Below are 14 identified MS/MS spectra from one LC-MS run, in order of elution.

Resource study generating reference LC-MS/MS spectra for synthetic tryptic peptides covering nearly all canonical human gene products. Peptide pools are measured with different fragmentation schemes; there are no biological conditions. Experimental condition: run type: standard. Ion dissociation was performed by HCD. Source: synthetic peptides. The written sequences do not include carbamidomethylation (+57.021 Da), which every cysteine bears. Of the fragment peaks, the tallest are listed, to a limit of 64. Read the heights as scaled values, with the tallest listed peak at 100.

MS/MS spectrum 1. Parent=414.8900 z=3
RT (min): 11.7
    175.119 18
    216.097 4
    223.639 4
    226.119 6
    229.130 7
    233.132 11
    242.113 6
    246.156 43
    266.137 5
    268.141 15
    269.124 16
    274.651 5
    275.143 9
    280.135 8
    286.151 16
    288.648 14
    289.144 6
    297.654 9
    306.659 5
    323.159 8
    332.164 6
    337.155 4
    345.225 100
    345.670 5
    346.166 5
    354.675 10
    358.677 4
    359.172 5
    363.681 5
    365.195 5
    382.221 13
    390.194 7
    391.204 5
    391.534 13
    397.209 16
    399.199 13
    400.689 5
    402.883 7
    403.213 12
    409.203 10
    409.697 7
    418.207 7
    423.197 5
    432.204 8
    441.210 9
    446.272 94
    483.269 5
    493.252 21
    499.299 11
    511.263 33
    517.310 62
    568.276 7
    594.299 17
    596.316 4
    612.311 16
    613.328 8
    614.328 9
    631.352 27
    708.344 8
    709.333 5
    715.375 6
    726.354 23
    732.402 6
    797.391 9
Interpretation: ERPQTNATVAR
Estimated probability: 99%
Other possibilities: none found
Mods: none | Error: +0.4 ppm | Explained intensity: 75%
Ion assignments: y1 175.119 | int. TN 216.097 | y4^2+ 223.639 | int. PQ 226.119 | y2-NH3 229.130 | y2 246.156 | b2-H2O 268.141 | b2-NH3 269.124 | b2 286.151 | b5-H2O^2+ 297.654 | b5^2+ 306.659 | y3 345.225 | b6-H2O^2+ 354.675 | b6^2+ 363.681 | b3-H2O 365.195 | int. RPQ 382.221 | b7-H2O^2+ 390.194 | b7^2+ 399.199 | b8-NH3^2+ 441.210 | y4 446.272 | a4 483.269 | b4-H2O 493.252 | y5-H2O 499.299 | b4 511.263 | y5 517.310 | b5-H2O 594.299 | b5 612.311 | y6-NH3 614.328 | y6 631.352 | b6-H2O 708.344 | b6-NH3 709.333 | y7-NH3 715.375 | b6 726.354 | y7 732.402 | b7 797.391

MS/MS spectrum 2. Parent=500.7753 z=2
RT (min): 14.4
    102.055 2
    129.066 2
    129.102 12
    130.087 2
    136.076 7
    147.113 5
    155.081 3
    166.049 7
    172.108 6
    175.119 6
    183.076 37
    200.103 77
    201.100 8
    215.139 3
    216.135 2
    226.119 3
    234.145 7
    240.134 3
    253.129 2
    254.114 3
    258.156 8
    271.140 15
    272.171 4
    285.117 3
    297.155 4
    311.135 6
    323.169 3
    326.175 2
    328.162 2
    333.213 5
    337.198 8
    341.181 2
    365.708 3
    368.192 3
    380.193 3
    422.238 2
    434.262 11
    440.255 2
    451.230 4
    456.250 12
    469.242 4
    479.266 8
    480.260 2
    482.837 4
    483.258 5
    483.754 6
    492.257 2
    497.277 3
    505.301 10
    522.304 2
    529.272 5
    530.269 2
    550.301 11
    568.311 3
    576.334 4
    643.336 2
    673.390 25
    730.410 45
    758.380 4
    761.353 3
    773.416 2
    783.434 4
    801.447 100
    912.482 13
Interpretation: AQAGPAATVSK
Estimated probability: 99%
Other possibilities: none found
Mods: none | Error: +1.1 ppm | Explained intensity: 76%
Ion assignments: int. AG 129.066 | y1-H2O 129.102 | y1-NH3 130.087 | y1 147.113 | int. GP 155.081 | a2 172.108 | b2-NH3 183.076 | b2 200.103 | y2-H2O 216.135 | int. AGP 226.119 | y2 234.145 | int. PAA 240.134 | b3-H2O 253.129 | b3-NH3 254.114 | b3 271.140 | int. AGPA 297.155 | b4-NH3 311.135 | b4 328.162 | y3 333.213 | y7^2+ 337.198 | int. PAAT 341.181 | y8^2+ 365.708 | y4 434.262 | y10-H2O^2+ 456.250 | precursor-NH3^2+ 492.257 | y5 505.301 | y6 576.334 | y7 673.390 | y8 730.410 | y9-H2O 783.434 | y9 801.447 | y10-NH3 912.482

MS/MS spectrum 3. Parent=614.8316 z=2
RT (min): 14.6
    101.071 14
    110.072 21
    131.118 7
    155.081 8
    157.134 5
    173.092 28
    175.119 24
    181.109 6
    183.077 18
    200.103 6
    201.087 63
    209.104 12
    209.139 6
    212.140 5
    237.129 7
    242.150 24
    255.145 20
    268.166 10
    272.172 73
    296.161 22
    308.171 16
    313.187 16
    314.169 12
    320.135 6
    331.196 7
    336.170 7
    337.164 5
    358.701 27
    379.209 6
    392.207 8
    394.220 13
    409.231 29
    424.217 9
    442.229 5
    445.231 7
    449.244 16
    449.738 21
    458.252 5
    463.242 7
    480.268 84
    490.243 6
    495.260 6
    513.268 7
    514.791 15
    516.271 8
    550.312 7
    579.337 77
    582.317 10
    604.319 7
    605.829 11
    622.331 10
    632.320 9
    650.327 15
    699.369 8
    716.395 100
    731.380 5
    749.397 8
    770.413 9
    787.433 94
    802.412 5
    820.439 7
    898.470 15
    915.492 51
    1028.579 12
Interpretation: EALQAHVAHPR
Estimated probability: 99%
Other possibilities: none found
Mods: none | Error: +1.1 ppm | Explained intensity: 90%
Ion assignments: Q immonium 101.071 | H immonium 110.072 | a2 173.092 | y1 175.119 | int. AH-CO 181.109 | b2-H2O 183.077 | int. QA 200.103 | b2 201.087 | int. AH 209.104 | int. LQ 242.150 | y2-NH3 255.145 | y2 272.172 | b3-H2O 296.161 | int. AHV 308.171 | int. ALQ 313.187 | b3 314.169 | int. QAH 337.164 | y6^2+ 358.701 | int. AHVA 379.209 | y3-NH3 392.207 | y7^2+ 394.220 | y3 409.231 | b4-H2O 424.217 | b4 442.229 | int. HVAH 445.231 | y8-NH3^2+ 449.738 | y8^2+ 458.252 | y4-NH3 463.242 | y4 480.268 | b5-H2O 495.260 | b5 513.268 | y9^2+ 514.791 | y10^2+ 550.312 | y5 579.337 | precursor-H2O^2+ 605.829 | a6 622.331 | b6-H2O 632.320 | b6 650.327 | y6-NH3 699.369 | y6 716.395 | b7-H2O 731.380 | b7 749.397 | y7-NH3 770.413 | y7 787.433 | b8 820.439 | y8-NH3 898.470 | y8 915.492 | y9 1028.579

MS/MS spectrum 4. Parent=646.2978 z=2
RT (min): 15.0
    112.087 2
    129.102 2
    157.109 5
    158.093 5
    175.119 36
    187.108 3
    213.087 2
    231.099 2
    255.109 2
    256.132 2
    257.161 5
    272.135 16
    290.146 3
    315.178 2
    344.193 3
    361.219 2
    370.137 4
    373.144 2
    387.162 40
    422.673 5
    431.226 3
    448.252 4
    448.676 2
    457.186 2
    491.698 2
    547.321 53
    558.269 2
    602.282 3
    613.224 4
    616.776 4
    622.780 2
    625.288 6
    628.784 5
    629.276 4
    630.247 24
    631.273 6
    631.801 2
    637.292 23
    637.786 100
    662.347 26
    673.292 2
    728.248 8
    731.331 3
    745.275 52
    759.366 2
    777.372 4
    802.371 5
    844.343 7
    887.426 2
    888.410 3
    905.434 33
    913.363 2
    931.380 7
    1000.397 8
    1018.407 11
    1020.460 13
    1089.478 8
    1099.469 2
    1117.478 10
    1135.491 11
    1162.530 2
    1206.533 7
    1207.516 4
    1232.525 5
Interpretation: RDDQDDVSSVR
Estimated probability: 99%
Other possibilities: none found
Mods: none | Error: +0.8 ppm | Explained intensity: 88%
Ion assignments: R-NH3 immonium 112.087 | y1-H2O 157.109 | y1-NH3 158.093 | y1 175.119 | int. VS 187.108 | b2-NH3 255.109 | y2-NH3 257.161 | b2 272.135 | y3-NH3 344.193 | y3 361.219 | b3-NH3 370.137 | b6^2+ 373.144 | b3 387.162 | b7^2+ 422.673 | y4-NH3 431.226 | y4 448.252 | b8-H2O^2+ 457.186 | y5 547.321 | b5-NH3 613.224 | b5 630.247 | precursor-H2O^2+ 637.292 | precursor-NH3^2+ 637.786 | y6 662.347 | b6-NH3 728.248 | b6 745.275 | y7-H2O 759.366 | y7 777.372 | b7 844.343 | y8-H2O 887.426 | y8-NH3 888.410 | y8 905.434 | b8-H2O 913.363 | b8 931.380 | b9-H2O 1000.397 | b9 1018.407 | y9 1020.460 | a10 1089.478 | b10-H2O 1099.469 | b10 1117.478 | y10 1135.491

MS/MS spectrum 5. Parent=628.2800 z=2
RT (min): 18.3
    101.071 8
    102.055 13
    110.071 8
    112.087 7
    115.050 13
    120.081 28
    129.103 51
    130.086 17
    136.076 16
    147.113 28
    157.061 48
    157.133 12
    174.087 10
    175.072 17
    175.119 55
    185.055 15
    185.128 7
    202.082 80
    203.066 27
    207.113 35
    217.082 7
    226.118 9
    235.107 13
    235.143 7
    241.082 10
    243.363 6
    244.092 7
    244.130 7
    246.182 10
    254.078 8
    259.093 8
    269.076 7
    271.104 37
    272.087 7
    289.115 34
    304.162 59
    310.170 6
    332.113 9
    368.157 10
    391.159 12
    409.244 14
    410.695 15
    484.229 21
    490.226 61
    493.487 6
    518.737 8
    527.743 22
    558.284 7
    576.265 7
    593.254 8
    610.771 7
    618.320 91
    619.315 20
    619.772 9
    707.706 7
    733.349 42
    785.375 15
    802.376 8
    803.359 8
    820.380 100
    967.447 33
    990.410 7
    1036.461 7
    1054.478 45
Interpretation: SNSFSDKGEER
Estimated probability: 99%
Other possibilities: none found
Mods: none | Error: -1.8 ppm | Explained intensity: 70%
Ion assignments: E immonium 102.055 | R-NH3 immonium 112.087 | F immonium 120.081 | a2 174.087 | int. SD-CO 175.072 | y1 175.119 | b2-NH3 185.055 | b2 202.082 | int. SD 203.066 | int. SF-CO 207.113 | int. SF 235.107 | int. EE-H2O 241.082 | int. DK 244.130 | int. EE 259.093 | b3-H2O 271.104 | b3-NH3 272.087 | b3 289.115 | y2 304.162 | y7^2+ 410.695 | y8^2+ 484.229 | y4 490.226 | y9-H2O^2+ 518.737 | y9^2+ 527.743 | y5 618.320 | precursor-NH3^2+ 619.772 | y6 733.349 | y7-H2O 802.376 | y7-NH3 803.359 | y7 820.380 | y8 967.447 | y9-H2O 1036.461 | y9 1054.478

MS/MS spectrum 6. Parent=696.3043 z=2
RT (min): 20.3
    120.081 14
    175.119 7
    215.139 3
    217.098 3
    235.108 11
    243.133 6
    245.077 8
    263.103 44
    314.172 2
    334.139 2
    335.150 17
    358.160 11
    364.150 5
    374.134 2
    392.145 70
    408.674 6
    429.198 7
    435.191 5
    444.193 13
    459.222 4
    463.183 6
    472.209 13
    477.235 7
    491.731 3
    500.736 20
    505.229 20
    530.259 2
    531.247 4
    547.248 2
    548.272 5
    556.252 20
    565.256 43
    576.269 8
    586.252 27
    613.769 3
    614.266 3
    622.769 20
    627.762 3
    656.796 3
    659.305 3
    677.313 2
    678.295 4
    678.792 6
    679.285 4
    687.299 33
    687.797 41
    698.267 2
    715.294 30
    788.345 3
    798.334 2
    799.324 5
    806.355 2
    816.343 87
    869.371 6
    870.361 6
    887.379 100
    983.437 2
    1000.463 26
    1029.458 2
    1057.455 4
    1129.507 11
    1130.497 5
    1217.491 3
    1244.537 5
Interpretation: FDELATENHCR
Estimated probability: 99%
Other possibilities: none found
Mods: only the fixed ones | Error: +0.3 ppm | Explained intensity: 93%
Ion assignments: F immonium 120.081 | y1 175.119 | int. EL-CO 215.139 | a2 235.108 | int. EL 243.133 | int. DE 245.077 | b2 263.103 | int. ELA 314.172 | y2 335.150 | int. DEL 358.160 | a3 364.150 | b3-H2O 374.134 | b3 392.145 | y6^2+ 408.674 | int. DELA 429.198 | y7-H2O^2+ 435.191 | y7^2+ 444.193 | y3 472.209 | a4 477.235 | y8-H2O^2+ 491.731 | y8^2+ 500.736 | b4 505.229 | a5 548.272 | y9-H2O^2+ 556.252 | y9^2+ 565.256 | b5 576.269 | y4 586.252 | y10-H2O^2+ 613.769 | y10-H2O^2+ isotope 614.266 | y10^2+ 622.769 | b6-H2O 659.305 | b6 677.313 | precursor-H2O^2+ 687.299 | precursor-NH3^2+ 687.797 | y5-NH3 698.267 | y5 715.294 | b7-H2O 788.345 | y6-H2O 798.334 | b7 806.355 | y6 816.343 | y7-H2O 869.371 | y7 887.379 | y8-NH3 983.437 | y8 1000.463 | a9 1029.458 | b9 1057.455 | y9 1129.507 | b10 1217.491 | y10 1244.537

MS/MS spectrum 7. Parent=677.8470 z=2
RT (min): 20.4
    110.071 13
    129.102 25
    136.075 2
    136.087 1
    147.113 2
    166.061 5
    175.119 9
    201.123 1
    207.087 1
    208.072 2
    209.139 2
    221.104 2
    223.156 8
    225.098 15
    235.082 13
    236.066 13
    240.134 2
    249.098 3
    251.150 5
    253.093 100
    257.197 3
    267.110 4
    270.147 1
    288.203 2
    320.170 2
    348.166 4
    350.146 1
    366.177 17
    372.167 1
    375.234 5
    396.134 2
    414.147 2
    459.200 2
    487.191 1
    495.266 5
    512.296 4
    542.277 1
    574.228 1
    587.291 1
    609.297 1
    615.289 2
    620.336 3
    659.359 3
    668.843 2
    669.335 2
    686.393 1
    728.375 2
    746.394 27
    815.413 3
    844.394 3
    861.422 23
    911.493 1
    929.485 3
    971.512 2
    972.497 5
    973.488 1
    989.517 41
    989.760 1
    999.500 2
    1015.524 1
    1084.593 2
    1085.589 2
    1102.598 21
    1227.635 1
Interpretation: DHIKDSFHSLR
Estimated probability: 99%
Other possibilities: none found
Mods: none | Error: +0.4 ppm | Explained intensity: 77%
Ion assignments: H immonium 110.071 | y1 175.119 | int. SL 201.123 | int. HI-CO 223.156 | a2 225.098 | b2-H2O 235.082 | int. HI 251.150 | b2 253.093 | y2 288.203 | b3-H2O 348.166 | b3 366.177 | int. SFH 372.167 | y3 375.234 | int. SFHS 459.200 | int. DSFH 487.191 | y8^2+ 495.266 | y4 512.296 | b5 609.297 | y10^2+ 620.336 | y5 659.359 | precursor-H2O^2+ 668.843 | precursor-NH3^2+ 669.335 | y6 746.394 | y7-NH3 844.394 | y7 861.422 | y8-H2O 971.512 | y8-NH3 972.497 | y8 989.517 | y9-H2O 1084.593 | y9-H2O isotope 1085.589 | y9 1102.598

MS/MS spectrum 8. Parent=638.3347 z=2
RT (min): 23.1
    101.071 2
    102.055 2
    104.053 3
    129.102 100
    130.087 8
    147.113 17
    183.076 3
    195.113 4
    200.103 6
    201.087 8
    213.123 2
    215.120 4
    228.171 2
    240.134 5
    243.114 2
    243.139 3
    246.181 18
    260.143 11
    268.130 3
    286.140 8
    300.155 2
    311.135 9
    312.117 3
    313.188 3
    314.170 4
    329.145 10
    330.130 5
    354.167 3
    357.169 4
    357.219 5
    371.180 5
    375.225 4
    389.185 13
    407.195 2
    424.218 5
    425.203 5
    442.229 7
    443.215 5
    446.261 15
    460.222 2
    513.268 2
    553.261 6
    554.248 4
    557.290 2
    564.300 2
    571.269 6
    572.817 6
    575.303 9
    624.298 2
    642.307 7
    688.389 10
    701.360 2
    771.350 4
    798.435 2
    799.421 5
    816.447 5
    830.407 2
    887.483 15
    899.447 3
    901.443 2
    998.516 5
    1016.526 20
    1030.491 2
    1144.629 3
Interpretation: MKEAQLEAEVK
Estimated probability: 99%
Other possibilities: none found
Mods: none | Error: +0.6 ppm | Explained intensity: 80%
Ion assignments: Q immonium 101.071 | E immonium 102.055 | M immonium 104.053 | y1-H2O 129.102 | y1-NH3 130.087 | y1 147.113 | int. EA-H2O 183.076 | int. AQ 200.103 | int. EA 201.087 | y2-H2O 228.171 | b2-NH3 243.114 | y2 246.181 | b2 260.143 | int. AEV 300.155 | int. EAQ-H2O 311.135 | int. EAE-H2O 312.117 | int. AQL 313.188 | int. LEA 314.170 | int. EAQ 329.145 | int. EAE 330.130 | y3 375.225 | b3 389.185 | b7-NH3^2+ 407.195 | int. EAQL 442.229 | int. LEAE 443.215 | y4 446.261 | b4 460.222 | y5-H2O 557.290 | y10-NH3^2+ 564.300 | y10^2+ 572.817 | y5 575.303 | y6 688.389 | b6 701.360 | y7-H2O 798.435 | y7-NH3 799.421 | y7 816.447 | b7 830.407 | y8 887.483 | b8 901.443 | y9-H2O 998.516 | y9 1016.526 | b9 1030.491 | y10 1144.629

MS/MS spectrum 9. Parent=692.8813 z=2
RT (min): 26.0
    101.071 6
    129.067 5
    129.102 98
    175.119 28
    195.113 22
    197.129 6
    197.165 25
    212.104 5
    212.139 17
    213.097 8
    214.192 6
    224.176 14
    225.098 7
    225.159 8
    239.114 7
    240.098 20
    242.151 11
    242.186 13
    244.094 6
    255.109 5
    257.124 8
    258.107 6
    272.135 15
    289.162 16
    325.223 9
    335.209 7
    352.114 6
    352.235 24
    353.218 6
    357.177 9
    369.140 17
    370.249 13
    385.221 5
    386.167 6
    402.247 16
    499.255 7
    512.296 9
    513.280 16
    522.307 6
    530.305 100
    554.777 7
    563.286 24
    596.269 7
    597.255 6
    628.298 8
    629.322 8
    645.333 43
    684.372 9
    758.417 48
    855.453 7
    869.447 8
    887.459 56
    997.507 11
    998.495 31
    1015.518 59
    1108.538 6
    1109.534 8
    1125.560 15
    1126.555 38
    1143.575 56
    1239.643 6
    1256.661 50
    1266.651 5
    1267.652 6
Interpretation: KLQQELDQLNR
Estimated probability: 99%
Other possibilities: none found
Mods: none | Error: +0.7 ppm | Explained intensity: 73%
Ion assignments: Q immonium 101.071 | y1 175.119 | a2 214.192 | b2-H2O 224.176 | b2-NH3 225.159 | int. QE-H2O 240.098 | int. LQ 242.151 | b2 242.186 | int. DQ 244.094 | int. QQ 257.124 | int. QE 258.107 | y2-NH3 272.135 | y2 289.162 | b3-H2O 352.235 | b3-NH3 353.218 | int. LDQ 357.177 | b3 370.249 | y3-NH3 385.221 | int. QQE 386.167 | y3 402.247 | y8-H2O^2+ 499.255 | y4-H2O 512.296 | y4-NH3 513.280 | y4 530.305 | y9-H2O^2+ 563.286 | y5 645.333 | precursor-NH3^2+ 684.372 | y6 758.417 | b7 855.453 | y7-H2O 869.447 | y7 887.459 | y8-H2O 997.507 | y8-NH3 998.495 | y8 1015.518 | y9-H2O 1125.560 | y9-NH3 1126.555 | y9 1143.575 | y10-NH3 1239.643 | y10 1256.661

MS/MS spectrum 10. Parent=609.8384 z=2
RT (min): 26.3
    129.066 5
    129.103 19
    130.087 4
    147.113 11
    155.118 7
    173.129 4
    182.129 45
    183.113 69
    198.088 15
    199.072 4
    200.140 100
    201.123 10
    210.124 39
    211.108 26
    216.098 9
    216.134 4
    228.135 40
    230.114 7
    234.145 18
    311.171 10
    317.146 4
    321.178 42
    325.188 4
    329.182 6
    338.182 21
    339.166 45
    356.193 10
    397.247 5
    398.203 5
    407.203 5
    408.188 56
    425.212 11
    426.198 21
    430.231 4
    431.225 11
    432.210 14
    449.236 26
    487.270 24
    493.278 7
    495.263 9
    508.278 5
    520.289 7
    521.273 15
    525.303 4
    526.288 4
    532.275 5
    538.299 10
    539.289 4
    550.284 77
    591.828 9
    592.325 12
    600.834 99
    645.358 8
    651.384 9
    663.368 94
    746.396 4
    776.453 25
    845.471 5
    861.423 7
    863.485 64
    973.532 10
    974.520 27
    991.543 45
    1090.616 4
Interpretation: QVQSILTQSSK
Estimated probability: 99%
Other possibilities: none found
Mods: none | Error: +0.6 ppm | Explained intensity: 83%
Ion assignments: y1-H2O 129.103 | y1-NH3 130.087 | y1 147.113 | int. SI-CO 173.129 | int. SI-H2O 183.113 | int. QS-H2O 198.088 | a2 200.140 | int. SI 201.123 | b2-H2O 210.124 | b2-NH3 211.108 | int. QS 216.098 | y2-H2O 216.134 | b2 228.135 | int. TQ 230.114 | y2 234.145 | int. QSI-H2O 311.171 | int. TQS 317.146 | y3 321.178 | int. QSI 329.182 | b3-H2O 338.182 | b3-NH3 339.166 | b3 356.193 | b4-H2O 425.212 | b4-NH3 426.198 | int. LTQS 430.231 | y4-H2O 431.225 | y4-NH3 432.210 | y4 449.236 | y9-H2O^2+ 487.270 | y5-H2O 532.275 | b5-H2O 538.299 | y5 550.284 | precursor-H2O^2+ 600.834 | y6-H2O 645.358 | b6-H2O 651.384 | y6 663.368 | y7 776.453 | y8-H2O 845.471 | y8 863.485 | y9-H2O 973.532 | y9-NH3 974.520 | y9 991.543 | y10 1090.616

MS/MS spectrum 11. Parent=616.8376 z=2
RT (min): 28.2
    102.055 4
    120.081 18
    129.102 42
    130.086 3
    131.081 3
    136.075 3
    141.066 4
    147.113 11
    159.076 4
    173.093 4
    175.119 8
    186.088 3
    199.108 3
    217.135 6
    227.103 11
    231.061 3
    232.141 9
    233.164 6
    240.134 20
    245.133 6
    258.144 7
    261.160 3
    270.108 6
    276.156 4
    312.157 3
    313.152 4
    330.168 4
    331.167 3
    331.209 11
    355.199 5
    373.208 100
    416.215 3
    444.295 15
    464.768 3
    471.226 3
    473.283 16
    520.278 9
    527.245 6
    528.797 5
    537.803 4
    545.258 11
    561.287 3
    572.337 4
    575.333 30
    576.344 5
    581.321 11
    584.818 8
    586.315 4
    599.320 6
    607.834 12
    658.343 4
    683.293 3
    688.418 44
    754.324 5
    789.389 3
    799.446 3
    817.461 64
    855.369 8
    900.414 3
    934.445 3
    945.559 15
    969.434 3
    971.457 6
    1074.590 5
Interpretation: ASEKELMIVGR
Estimated probability: 99%
Other possibilities: none found
Mods: none | Error: +1.0 ppm | Explained intensity: 52%
Ion assignments: E immonium 102.055 | a2 131.081 | b2-H2O 141.066 | b2 159.076 | y1 175.119 | y2 232.141 | int. EK-H2O 240.134 | int. LM 245.133 | int. EK 258.144 | b3-H2O 270.108 | y3 331.209 | b4 416.215 | y4 444.295 | y8-NH3^2+ 464.768 | y8^2+ 473.283 | b5-H2O 527.245 | y9-H2O^2+ 528.797 | y9^2+ 537.803 | b5 545.258 | y5 575.333 | y10^2+ 581.321 | precursor-H2O^2+ 607.834 | b6 658.343 | y6 688.418 | b7 789.389 | y7-H2O 799.446 | y7 817.461 | y8 945.559 | y9 1074.590

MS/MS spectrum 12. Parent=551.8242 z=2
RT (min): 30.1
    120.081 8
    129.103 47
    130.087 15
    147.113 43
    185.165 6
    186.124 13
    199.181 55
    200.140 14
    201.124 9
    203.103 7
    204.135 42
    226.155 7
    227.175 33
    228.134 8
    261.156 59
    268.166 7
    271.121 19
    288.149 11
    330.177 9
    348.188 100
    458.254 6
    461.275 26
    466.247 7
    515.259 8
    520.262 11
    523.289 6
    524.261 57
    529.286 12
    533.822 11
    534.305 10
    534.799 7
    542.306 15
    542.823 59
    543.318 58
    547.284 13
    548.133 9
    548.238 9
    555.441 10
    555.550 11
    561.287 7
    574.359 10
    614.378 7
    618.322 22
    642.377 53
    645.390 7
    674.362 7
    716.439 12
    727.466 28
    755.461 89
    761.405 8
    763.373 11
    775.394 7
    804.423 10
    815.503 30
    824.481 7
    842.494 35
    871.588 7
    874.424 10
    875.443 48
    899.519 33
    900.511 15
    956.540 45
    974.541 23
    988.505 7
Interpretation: MRVAALISGGK
Estimated probability: 99%
Other possibilities: none found
Mods: none | Error: +0.9 ppm | Explained intensity: 70%
Ion assignments: y1-H2O 129.103 | y1-NH3 130.087 | y1 147.113 | y2-H2O 186.124 | int. LI-CO 199.181 | int. IS 201.124 | y2 204.135 | int. LI 227.175 | y3 261.156 | b2-NH3 271.121 | b2 288.149 | y4-H2O 330.177 | y4 348.188 | b4 458.254 | y5 461.275 | b5 529.286 | precursor-H2O^2+ 542.823 | precursor-NH3^2+ 543.318 | y6 574.359 | a6 614.378 | b6 642.377 | y7 645.390 | y8 716.439 | a7 727.466 | b7 755.461 | y9 815.503 | b8-H2O 824.481 | b8 842.494 | b9 899.519 | b10 956.540

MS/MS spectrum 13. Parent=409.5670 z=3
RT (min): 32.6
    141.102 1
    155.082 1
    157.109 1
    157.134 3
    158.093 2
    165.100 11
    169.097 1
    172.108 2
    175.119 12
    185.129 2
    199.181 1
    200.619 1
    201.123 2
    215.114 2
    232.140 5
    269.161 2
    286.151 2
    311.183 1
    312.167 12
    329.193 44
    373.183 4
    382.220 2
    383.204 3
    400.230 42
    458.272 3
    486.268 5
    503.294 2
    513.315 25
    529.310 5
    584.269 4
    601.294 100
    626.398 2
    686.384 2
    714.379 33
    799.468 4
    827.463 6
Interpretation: RESLDILAPGR
Estimated probability: 99%
Other possibilities: none found
Mods: none | Error: +1.0 ppm | Explained intensity: 97%
Ion assignments: int. AP-CO 141.102 | int. PG 155.082 | y1-H2O 157.109 | int. LA-CO 157.134 | y1-NH3 158.093 | y3^2+ 165.100 | int. AP 169.097 | y1 175.119 | int. LA 185.129 | y4^2+ 200.619 | int. SL 201.123 | y2-NH3 215.114 | y2 232.140 | b2 286.151 | y3-H2O 311.183 | y3-NH3 312.167 | y3 329.193 | b3 373.183 | y4-H2O 382.220 | y4-NH3 383.204 | y4 400.230 | a4 458.272 | b4 486.268 | y5 513.315 | b5-NH3 584.269 | b5 601.294 | y6 626.398 | a6 686.384 | b6 714.379 | a7 799.468 | b7 827.463

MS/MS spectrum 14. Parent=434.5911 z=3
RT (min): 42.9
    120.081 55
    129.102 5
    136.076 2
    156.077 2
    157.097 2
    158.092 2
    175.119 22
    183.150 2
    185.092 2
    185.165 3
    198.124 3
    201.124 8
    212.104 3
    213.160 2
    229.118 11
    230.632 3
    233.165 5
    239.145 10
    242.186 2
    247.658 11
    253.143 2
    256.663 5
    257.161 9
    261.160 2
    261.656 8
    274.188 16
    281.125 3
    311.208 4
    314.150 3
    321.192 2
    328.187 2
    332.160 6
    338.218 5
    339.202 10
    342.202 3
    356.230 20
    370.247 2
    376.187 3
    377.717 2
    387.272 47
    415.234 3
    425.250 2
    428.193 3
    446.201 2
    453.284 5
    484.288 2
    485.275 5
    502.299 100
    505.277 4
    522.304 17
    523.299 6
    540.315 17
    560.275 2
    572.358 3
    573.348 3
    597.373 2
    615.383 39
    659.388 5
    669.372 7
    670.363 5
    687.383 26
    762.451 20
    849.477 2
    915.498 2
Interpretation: KLNPSFLDLVR
Estimated probability: 99%
Other possibilities: none found
Mods: none | Error: +0.9 ppm | Explained intensity: 87%
Ion assignments: F immonium 120.081 | int. PS-CO 157.097 | y1-NH3 158.092 | y1 175.119 | int. PS 185.092 | int. LV-CO 185.165 | int. LD-CO 201.124 | int. NP 212.104 | int. LV 213.160 | int. LD 229.118 | int. FL-CO 233.165 | b2 242.186 | y2-NH3 257.161 | int. FL 261.160 | b5-H2O^2+ 261.656 | y2 274.188 | int. PSF-H2O 314.150 | int. DLV 328.187 | int. PSF 332.160 | b3-H2O 338.218 | b3-NH3 339.202 | int. LDL 342.202 | b3 356.230 | y3-NH3 370.247 | int. FLD 376.187 | y3 387.272 | y7^2+ 425.250 | int. NPSF 446.201 | b4 453.284 | y4-H2O 484.288 | y4-NH3 485.275 | y4 502.299 | b5-H2O 522.304 | b5 540.315 | int. PSFLD 560.275 | y5-H2O 597.373 | y5 615.383 | a6 659.388 | b6-H2O 669.372 | b6-NH3 670.363 | b6 687.383 | y6 762.451 | y7 849.477 | b8 915.498